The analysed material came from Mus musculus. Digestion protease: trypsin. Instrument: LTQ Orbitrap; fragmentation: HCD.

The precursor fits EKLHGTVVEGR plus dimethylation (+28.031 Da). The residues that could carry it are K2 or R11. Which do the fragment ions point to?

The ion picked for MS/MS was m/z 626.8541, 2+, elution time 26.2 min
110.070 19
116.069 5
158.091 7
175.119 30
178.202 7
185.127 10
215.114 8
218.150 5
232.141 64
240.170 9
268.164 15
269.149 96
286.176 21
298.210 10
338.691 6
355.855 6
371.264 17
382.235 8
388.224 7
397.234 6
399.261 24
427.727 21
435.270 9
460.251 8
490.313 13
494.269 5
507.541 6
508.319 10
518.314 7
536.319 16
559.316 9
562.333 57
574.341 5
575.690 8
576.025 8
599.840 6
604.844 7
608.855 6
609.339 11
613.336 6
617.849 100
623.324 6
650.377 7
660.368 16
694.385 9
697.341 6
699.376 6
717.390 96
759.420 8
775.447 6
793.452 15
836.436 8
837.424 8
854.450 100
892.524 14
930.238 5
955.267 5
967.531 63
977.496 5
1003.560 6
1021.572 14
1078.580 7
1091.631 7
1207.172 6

K2 is the modified position, so the peptide reads EK[Dimethyl]LHGTVVEGR. y2 at 232.141, y7 at 717.390 and y8 at 854.450 will fit K2 but will not fit R11.

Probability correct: 90%
Peak annotations:
- 175.12: y1
- 232.14: y2
- 460.25: y4
- 559.32: y5
- 660.37: y6
- 717.39: y7
- 854.45: y8
- 427.73: y8 2+
- 967.53: y9
- 562.33: y10 2+
- 286.18: b2
- 399.26: b3
- 536.32: b4
- 694.39: b6
- 793.45: b7
- 397.23: b7 2+
- 892.52: b8
- 1021.57: b9
- 1078.58: b10
- 158.09: y1-NH3
- 215.11: y2-NH3
- 699.38: y7-H2O
- 836.44: y8-H2O
- 837.42: y8-NH3
- 268.16: b2-H2O
- 269.15: b2-NH3
- 382.24: b3-NH3
- 518.31: b4-H2O
- 338.69: b6-H2O 2+
- 775.45: b7-H2O
- 388.22: b7-H2O 2+
- 1003.56: b9-H2O
- 371.26: a3
- 617.85: parent-H2O 2+
- 110.07: imm. H